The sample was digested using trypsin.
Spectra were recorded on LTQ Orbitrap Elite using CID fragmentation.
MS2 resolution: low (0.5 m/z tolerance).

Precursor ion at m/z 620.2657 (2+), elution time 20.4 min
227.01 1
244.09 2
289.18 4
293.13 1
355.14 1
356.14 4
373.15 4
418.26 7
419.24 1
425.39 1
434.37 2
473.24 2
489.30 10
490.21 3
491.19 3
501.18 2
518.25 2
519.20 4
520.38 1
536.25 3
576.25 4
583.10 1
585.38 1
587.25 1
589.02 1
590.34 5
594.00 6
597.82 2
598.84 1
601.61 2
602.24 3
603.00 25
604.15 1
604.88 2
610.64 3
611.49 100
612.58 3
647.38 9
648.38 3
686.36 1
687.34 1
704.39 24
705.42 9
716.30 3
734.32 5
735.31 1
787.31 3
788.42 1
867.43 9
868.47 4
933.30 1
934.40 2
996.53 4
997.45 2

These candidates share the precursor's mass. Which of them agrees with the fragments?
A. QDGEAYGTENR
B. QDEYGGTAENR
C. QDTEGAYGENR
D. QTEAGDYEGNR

QDEYGGTAENR (B). b and y ions with a match: 7 for A, 12 for B, 6 for C and 2 for D.

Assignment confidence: 0.99
Peak identities:
289.18  y(2)+
418.26  y(3)+
489.30  y(4)+
590.34  y(5)+
647.38  y(6)+
704.39  y(7)+
867.43  y(8)+
996.53  y(9)+
373.15  b(3)+
536.25  b(4)+
356.14  b(3)-NH3+
519.20  b(4)-NH3+
576.25  b(5)-NH3+
734.32  b(7)-NH3+
611.49  prec-H2O++
419.24  y(3)+ isotope
490.21  y(4)+ isotope
520.38  b(4)-NH3+ isotope
648.38  y(6)+ isotope
705.42  y(7)+ isotope
735.31  b(7)-NH3+ isotope
868.47  y(8)+ isotope
997.45  y(9)+ isotope